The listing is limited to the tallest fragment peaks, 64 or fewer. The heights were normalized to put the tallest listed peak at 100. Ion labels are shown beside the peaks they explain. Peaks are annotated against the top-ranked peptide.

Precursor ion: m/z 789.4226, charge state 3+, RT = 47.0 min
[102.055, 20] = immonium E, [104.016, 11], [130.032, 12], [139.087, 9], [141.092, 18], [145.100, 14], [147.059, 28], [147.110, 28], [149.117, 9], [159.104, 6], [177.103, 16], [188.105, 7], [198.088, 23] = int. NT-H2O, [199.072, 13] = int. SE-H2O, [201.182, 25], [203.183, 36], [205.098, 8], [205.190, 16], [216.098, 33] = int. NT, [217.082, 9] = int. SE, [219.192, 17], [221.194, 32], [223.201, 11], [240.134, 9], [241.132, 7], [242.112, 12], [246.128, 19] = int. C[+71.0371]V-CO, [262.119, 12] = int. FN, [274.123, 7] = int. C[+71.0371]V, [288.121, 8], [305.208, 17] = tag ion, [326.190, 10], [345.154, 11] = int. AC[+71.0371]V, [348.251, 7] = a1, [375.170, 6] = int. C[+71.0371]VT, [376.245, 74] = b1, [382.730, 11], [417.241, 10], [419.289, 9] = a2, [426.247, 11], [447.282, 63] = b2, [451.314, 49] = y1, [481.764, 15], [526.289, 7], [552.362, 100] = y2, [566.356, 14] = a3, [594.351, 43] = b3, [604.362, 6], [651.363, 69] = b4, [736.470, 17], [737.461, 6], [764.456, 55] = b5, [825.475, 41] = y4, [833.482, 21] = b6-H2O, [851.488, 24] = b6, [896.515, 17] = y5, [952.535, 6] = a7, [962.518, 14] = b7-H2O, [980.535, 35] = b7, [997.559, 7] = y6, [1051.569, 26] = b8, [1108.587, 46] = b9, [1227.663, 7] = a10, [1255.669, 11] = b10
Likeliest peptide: [+304.2054]-AAFGLSEAGFNTAC[+71.0371]VTK[+304.2054]
Probability: 75%

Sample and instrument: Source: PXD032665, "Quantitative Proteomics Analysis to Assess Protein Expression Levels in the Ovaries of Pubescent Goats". Derived from Capra hircus. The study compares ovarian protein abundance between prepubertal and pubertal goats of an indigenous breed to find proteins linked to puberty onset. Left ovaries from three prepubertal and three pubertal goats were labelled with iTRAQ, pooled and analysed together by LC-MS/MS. Recorded for this sample: strain: Anhui white goat; material: ovary; itraq mix: prepubertal and pubertal ovaries. Peptides were generated by digestion with trypsin. Instrument: Q Exactive HF.